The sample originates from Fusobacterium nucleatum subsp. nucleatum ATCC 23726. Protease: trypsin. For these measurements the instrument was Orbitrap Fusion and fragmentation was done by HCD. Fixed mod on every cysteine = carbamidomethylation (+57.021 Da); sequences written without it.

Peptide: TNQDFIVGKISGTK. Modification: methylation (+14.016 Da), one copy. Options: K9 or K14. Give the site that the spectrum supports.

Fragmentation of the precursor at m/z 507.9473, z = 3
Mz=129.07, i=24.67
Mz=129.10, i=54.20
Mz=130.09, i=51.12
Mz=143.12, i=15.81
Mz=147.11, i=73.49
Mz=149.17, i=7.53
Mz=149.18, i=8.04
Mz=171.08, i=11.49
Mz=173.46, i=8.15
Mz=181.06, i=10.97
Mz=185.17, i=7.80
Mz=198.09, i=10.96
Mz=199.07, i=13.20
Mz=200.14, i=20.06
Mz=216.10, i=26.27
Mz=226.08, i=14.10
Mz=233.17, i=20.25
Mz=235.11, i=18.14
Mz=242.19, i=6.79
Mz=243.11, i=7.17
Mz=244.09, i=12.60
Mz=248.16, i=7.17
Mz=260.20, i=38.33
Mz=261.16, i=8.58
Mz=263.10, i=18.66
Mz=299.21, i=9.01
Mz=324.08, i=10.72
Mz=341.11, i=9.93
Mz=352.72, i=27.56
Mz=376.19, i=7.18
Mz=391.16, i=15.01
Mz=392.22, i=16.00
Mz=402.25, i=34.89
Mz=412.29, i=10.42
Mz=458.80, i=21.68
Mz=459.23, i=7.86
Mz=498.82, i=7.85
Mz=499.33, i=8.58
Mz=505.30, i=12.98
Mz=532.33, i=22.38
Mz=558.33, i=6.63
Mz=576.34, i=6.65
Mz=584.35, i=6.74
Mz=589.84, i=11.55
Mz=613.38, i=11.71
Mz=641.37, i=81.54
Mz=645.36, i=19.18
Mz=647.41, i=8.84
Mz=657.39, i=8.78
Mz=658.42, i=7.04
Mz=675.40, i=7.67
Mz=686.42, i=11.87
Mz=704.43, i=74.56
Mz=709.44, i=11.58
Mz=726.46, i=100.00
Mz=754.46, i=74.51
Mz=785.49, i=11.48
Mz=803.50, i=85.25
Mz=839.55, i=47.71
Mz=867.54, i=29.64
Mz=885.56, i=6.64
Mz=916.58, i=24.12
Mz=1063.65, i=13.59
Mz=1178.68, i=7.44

It is on K9, making the peptide TNQDFIVGK[Methyl]ISGTK. y(1) at 147.11, y(4) at 392.22 and y(5) at 505.30 will fit K9 but will not fit K14.

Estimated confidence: fairly confident, 90%
Annotated peaks:
- 147.11: y(1)
- 248.16: y(2)
- 392.22: y(4)
- 505.30: y(5)
- 647.41: y(6)
- 704.43: y(7)
- 352.72: y(7)^2
- 803.50: y(8)
- 402.25: y(8)^2
- 916.58: y(9)
- 458.80: y(9)^2
- 1063.65: y(10)
- 532.33: y(10)^2
- 1178.68: y(11)
- 589.84: y(11)^2
- 216.10: b(2)
- 129.10: y(1)-H2O
- 130.09: y(1)-NH3
- 686.42: y(7)-H2O
- 785.49: y(8)-H2O
- 645.36: y(12)-NH3^2
- 198.09: b(2)-H2O
- 199.07: b(2)-NH3
- 200.14: int. GK[Methyl]
- 233.17: int. FI-CO
- 235.11: int. DF-CO
- 243.11: int. NQ
- 244.09: int. QD
- 261.16: int. FI
- 263.10: int. DF
- 299.21: int. VGK[Methyl]
- 376.19: int. DFI
- 391.16: int. QDF
- 412.29: int. IVGK[Methyl]